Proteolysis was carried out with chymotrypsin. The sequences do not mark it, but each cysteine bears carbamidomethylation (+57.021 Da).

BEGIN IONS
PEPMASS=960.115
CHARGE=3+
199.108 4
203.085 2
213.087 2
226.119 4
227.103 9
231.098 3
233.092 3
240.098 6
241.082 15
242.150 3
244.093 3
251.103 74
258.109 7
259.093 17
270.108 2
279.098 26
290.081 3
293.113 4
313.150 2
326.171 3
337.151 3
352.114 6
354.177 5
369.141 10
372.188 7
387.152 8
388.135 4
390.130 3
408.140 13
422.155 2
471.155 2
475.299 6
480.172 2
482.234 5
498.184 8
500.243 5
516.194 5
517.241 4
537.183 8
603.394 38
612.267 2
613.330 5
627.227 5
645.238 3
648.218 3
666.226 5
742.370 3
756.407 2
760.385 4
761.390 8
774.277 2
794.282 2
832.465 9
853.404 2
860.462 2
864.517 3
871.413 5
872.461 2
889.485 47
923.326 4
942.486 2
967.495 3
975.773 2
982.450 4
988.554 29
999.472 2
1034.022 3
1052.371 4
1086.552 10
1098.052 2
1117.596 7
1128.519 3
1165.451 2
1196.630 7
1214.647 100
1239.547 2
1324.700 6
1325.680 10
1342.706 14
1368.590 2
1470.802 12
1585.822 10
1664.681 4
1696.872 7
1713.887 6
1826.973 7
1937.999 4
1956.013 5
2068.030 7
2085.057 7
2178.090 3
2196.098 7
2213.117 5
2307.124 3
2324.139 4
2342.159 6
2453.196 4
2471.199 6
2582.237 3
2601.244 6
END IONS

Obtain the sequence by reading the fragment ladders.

Precursor at m/z 960.115 and 3+, hence neutral mass 2877.323 Da.

With water plus a proton (19.018) as the starting point, the y ladder from the C-terminus reads:
y(n) 603.394: +584.376 = a stretch of undetermined residues
y(n) 832.465: +229.071 = a gap that may be D + N (this step gives no order)
y(n) 889.485: +57.020 = G
y(n) 988.554: +99.069 = V
y(n) 1117.596: +129.042 = E
y(n) 1214.647: +97.051 = P
y(n) 1342.706: +128.059 = Q
y(n) 1470.802: +128.096 = K
y(n) 1585.822: +115.020 = D
y(n) 1713.887: +128.065 = Q
y(n) 1826.973: +113.086 = L/I
y(n) 1956.013: +129.040 = E
y(n) 2085.057: +129.044 = E
y(n) 2213.117: +128.060 = Q
y(n) 2342.159: +129.042 = E
y(n) 2471.199: +129.040 = E
Step from the final y ion to the whole peptide (MH+): 407.13 = a stretch of undetermined residues

The b ions, taken from the N-terminus, build up from a proton (1.007):
b2 279.098: +278.091 = a gap that may be D + Y, or F + M, or M + M(+15.99) (this step gives no order)
b3 408.140: +129.042 = E
b4 537.183: +129.043 = E
b5 666.226: +129.043 = E
b6 794.282: +128.056 = Q
b7 923.326: +129.044 = E
b8 1052.371: +129.045 = E
b9 1165.451: +113.080 = L/I
b(n) 1664.681: +499.230 = a stretch of undetermined residues

Combined: [278.091]EEEQEELQDKQPEVG[229.071][584.376]. These steps give only the mass of each gap. Any L could be I.

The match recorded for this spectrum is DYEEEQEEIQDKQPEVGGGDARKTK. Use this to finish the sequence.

The gap of 278.091 is DY, calculated 278.090.
The gap of 229.071 is GGD, calculated 229.070.
The gap of 584.376 is ARKTK, calculated 584.376.
Calculated mass 2877.326 Da; observed 2877.323 Da.

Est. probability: 0.99
Labelled peaks:
- 199.11: internal PE-CO
- 226.12: internal QP
- 227.10: internal PE
- 231.10: internal EE-CO
- 240.10: internal EQ-H2O
- 241.08: internal EE-H2O
- 242.15: internal IQ
- 244.09: internal QD
- 251.10: a2
- 258.11: internal EQ
- 259.09: internal EE
- 279.10: b2
- 293.11: internal YE
- 326.17: internal PEV
- 369.14: internal EEQ-H2O
- 372.19: internal QDK
- 387.15: internal EEQ
- 388.14: internal EEE
- 390.13: b3-H2O
- 408.14: b3
- 422.16: internal YEE
- 500.24: internal QDKQ
- 516.19: internal EEEQ
- 537.18: b4
- 603.39: y5
- 648.22: b5-H2O
- 666.23: b5
- 794.28: b6
- 832.47: y8
- 872.46: y9-NH3
- 889.49: y9
- 923.33: b7
- 988.55: y10
- 1034.02: y19-H2O^2
- 1052.37: b8
- 1098.05: y20-H2O^2
- 1117.60: y11
- 1165.45: b9
- 1196.63: y12-H2O
- 1214.65: y12
- 1324.70: y13-H2O
- 1325.68: y13-NH3
- 1342.71: y13
- 1470.80: y14
- 1585.82: y15
- 1664.68: b13
- 1696.87: y16-NH3
- 1713.89: y16
- 1826.97: y17
- 1938.00: y18-H2O
- 1956.01: y18
- 2068.03: y19-NH3
- 2085.06: y19
- 2196.10: y20-NH3
- 2213.12: y20
- 2324.14: y21-H2O
- 2342.16: y21
- 2453.20: y22-H2O
- 2471.20: y22
- 2582.24: y23-H2O